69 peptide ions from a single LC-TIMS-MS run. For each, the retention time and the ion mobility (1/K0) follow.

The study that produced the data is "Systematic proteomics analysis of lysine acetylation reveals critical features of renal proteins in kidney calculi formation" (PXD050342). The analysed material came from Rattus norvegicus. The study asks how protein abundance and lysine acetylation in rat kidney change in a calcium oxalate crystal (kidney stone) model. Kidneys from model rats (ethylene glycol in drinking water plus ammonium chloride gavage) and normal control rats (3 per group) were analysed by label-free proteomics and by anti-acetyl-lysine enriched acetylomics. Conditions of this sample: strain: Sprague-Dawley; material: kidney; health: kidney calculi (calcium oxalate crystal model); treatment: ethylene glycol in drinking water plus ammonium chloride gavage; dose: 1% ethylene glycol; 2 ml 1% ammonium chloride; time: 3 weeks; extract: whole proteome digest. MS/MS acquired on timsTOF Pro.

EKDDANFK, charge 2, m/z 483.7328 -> 1/K0 0.831, RT 6.7 min
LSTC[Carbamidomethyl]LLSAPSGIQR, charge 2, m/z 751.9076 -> 1/K0 1.050, RT 50.6 min
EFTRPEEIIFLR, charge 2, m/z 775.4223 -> 1/K0 1.078, RT 64.9 min
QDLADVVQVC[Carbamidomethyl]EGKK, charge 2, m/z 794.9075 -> 1/K0 1.113, RT 35.6 min
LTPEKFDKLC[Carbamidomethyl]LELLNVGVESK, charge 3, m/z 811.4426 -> 1/K0 0.986, RT 73.1 min
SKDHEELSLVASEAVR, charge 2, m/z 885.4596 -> 1/K0 1.133, RT 34.0 min
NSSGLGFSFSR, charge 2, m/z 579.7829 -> 1/K0 0.907, RT 46.6 min
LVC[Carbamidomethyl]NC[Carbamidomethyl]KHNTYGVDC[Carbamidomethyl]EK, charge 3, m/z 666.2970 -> 1/K0 0.915, RT 9.0 min
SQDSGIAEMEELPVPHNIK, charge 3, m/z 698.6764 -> 1/K0 0.856, RT 59.1 min
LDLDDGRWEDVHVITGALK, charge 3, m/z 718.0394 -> 1/K0 0.980, RT 67.1 min
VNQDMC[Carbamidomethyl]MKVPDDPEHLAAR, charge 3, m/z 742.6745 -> 1/K0 0.977, RT 37.9 min
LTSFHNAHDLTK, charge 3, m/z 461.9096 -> 1/K0 0.794, RT 13.2 min
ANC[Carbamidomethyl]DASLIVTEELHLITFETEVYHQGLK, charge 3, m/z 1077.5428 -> 1/K0 1.270, RT 80.6 min
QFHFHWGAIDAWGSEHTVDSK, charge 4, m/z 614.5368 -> 1/K0 0.961, RT 58.4 min
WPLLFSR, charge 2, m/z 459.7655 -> 1/K0 0.821, RT 71.8 min
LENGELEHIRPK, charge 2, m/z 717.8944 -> 1/K0 1.027, RT 18.3 min
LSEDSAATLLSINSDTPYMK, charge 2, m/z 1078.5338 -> 1/K0 1.247, RT 71.1 min
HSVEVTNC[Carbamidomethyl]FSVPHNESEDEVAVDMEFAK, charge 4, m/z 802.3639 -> 1/K0 1.050, RT 58.3 min
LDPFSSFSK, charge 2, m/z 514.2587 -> 1/K0 0.859, RT 53.1 min
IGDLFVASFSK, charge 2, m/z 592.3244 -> 1/K0 0.905, RT 66.8 min
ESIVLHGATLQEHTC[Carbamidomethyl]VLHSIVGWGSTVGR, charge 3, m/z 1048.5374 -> 1/K0 1.204, RT 65.0 min
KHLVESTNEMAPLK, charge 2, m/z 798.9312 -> 1/K0 1.060, RT 18.6 min
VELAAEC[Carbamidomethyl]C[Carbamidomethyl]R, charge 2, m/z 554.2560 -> 1/K0 0.896, RT 16.1 min
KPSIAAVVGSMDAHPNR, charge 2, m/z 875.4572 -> 1/K0 1.196, RT 36.2 min
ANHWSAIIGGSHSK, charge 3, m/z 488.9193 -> 1/K0 0.821, RT 21.1 min
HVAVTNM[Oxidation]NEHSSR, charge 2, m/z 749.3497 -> 1/K0 1.055, RT 6.3 min
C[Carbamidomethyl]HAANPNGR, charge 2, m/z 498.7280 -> 1/K0 0.823, RT 4.1 min
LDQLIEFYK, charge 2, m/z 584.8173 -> 1/K0 0.918, RT 60.5 min
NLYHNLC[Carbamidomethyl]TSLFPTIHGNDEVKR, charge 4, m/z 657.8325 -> 1/K0 0.934, RT 53.5 min
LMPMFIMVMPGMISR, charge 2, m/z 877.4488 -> 1/K0 1.109, RT 85.9 min
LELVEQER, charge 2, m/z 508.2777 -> 1/K0 0.876, RT 25.1 min
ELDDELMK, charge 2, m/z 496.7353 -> 1/K0 0.869, RT 32.3 min
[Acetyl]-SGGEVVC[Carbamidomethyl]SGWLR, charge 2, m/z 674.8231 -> 1/K0 1.014, RT 61.9 min
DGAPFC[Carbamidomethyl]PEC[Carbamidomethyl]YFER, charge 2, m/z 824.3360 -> 1/K0 1.057, RT 65.9 min
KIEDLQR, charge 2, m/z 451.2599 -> 1/K0 0.824, RT 8.9 min
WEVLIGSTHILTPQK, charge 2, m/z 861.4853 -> 1/K0 1.193, RT 64.3 min
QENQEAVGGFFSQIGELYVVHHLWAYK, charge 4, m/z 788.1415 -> 1/K0 1.030, RT 80.2 min
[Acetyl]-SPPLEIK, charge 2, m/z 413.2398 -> 1/K0 0.816, RT 29.0 min
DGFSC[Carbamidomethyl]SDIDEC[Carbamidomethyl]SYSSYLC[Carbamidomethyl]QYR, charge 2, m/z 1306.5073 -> 1/K0 1.324, RT 64.7 min
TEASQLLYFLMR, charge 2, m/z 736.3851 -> 1/K0 1.013, RT 81.7 min
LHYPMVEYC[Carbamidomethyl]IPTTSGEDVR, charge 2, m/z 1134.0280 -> 1/K0 1.259, RT 57.2 min
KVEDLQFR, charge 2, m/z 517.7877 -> 1/K0 0.869, RT 20.9 min
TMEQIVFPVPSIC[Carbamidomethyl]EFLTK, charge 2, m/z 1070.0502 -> 1/K0 1.252, RT 83.2 min
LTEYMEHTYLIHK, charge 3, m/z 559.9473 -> 1/K0 0.831, RT 34.3 min
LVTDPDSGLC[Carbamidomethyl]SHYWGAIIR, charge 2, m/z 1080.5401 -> 1/K0 1.259, RT 66.6 min
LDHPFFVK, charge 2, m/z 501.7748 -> 1/K0 0.885, RT 35.7 min
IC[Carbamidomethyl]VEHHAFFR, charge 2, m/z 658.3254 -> 1/K0 1.017, RT 24.5 min
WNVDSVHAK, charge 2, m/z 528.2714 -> 1/K0 0.887, RT 18.0 min
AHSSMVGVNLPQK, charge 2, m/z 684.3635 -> 1/K0 0.986, RT 25.6 min
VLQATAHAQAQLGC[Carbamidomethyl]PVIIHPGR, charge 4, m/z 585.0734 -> 1/K0 0.932, RT 41.1 min
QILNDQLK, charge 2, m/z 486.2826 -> 1/K0 0.848, RT 23.7 min
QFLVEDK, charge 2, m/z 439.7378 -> 1/K0 0.819, RT 25.3 min
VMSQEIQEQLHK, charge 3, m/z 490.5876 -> 1/K0 0.803, RT 25.1 min
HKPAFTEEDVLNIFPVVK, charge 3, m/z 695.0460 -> 1/K0 0.891, RT 74.3 min
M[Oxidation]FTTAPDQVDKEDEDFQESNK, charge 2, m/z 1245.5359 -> 1/K0 1.311, RT 30.5 min
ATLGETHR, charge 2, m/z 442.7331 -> 1/K0 0.833, RT 6.5 min
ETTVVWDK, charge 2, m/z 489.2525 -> 1/K0 0.830, RT 26.0 min
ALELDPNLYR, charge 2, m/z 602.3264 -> 1/K0 0.966, RT 54.0 min
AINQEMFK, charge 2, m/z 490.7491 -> 1/K0 0.847, RT 27.7 min
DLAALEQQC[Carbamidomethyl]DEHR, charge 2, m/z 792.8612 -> 1/K0 1.065, RT 27.0 min
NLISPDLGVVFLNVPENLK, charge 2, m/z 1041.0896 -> 1/K0 1.290, RT 82.2 min
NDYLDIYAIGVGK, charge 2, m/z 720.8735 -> 1/K0 1.045, RT 70.7 min
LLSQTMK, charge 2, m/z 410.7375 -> 1/K0 0.789, RT 14.7 min
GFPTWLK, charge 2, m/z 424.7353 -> 1/K0 0.799, RT 56.2 min
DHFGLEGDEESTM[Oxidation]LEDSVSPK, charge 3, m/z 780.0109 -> 1/K0 0.969, RT 47.9 min
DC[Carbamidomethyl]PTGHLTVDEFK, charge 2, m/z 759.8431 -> 1/K0 1.026, RT 36.6 min
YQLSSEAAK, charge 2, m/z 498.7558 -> 1/K0 0.881, RT 13.0 min
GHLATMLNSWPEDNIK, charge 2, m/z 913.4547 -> 1/K0 1.180, RT 53.5 min
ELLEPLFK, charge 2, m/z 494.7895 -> 1/K0 0.830, RT 64.6 min